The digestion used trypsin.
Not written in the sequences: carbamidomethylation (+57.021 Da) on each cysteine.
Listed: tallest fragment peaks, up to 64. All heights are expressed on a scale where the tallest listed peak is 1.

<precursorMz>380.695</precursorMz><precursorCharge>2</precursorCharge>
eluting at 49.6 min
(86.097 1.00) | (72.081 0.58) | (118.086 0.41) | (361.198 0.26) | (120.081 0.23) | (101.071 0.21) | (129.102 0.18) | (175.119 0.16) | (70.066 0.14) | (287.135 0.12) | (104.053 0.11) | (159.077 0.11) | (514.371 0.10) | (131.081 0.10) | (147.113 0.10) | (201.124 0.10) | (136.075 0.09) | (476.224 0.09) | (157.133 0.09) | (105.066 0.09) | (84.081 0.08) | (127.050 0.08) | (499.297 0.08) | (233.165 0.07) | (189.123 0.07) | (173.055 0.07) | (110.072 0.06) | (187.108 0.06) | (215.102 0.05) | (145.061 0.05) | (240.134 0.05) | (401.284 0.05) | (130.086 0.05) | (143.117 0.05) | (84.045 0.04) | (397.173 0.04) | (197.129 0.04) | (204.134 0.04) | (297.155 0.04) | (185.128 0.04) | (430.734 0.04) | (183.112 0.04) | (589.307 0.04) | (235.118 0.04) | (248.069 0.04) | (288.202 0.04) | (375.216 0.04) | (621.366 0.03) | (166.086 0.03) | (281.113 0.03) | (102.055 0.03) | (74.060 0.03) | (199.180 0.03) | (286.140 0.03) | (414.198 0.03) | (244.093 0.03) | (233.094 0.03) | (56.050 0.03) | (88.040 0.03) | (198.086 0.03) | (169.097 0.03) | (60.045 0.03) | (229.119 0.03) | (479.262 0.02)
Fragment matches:
118.086	y1 +V
189.123	y2 +A
159.077	b2 +SA
287.135	b3 +Q
286.140	y3-H2O
60.045	a1
131.081	a2
244.093	int. GDA
414.198	int. QLGD
72.081	immonium V
84.045	immonium Q-NH3
86.097	immonium L/I
88.040	immonium D
101.071	immonium Q
Proposed peptide: SAQLGDAV
Estimated confidence: uncertain, 40%